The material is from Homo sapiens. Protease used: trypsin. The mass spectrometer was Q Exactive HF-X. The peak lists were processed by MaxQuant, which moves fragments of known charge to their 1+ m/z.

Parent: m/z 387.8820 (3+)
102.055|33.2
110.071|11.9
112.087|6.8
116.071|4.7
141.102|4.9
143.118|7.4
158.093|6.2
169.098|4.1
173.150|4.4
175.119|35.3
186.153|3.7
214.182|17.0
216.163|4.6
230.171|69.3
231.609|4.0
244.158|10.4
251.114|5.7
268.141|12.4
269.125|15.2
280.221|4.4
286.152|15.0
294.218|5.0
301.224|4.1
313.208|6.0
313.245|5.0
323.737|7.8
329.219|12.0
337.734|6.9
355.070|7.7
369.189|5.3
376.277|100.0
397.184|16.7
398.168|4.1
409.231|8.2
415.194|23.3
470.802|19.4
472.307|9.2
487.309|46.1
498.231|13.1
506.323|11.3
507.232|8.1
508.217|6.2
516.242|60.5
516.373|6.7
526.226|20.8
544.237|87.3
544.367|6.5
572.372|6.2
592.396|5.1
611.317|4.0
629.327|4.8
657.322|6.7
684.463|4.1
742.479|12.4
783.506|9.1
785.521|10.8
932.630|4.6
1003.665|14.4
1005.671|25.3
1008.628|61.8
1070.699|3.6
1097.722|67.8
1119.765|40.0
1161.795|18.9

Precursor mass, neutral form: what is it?
That works out to 1160.624 Da: (m/z − 1.00728) × 3.

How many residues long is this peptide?
Residues: 7.

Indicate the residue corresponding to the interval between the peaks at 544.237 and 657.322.
A difference of 113.085 is observed; it matches leucine or isoleucine (L/I), residue mass 113.084.

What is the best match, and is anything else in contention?
EREEIEK[TMT6plex] [99%]

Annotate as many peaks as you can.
{"102.055": "a1", "112.087": "imm R-NH3", "230.171": "cleaved tag", "244.158": "y2-H2O^2+", "268.141": "b2-H2O", "269.125": "b2-NH3", "286.152": "b2", "376.277": "y1", "397.184": "b3-H2O", "398.168": "b3-NH3", "415.194": "b3", "487.309": "y2-H2O", "516.242": "a4", "526.226": "b4-H2O", "544.237": "b4", "629.327": "a5", "657.322": "b5"}

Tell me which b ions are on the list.
b2, b3, b4 and b5.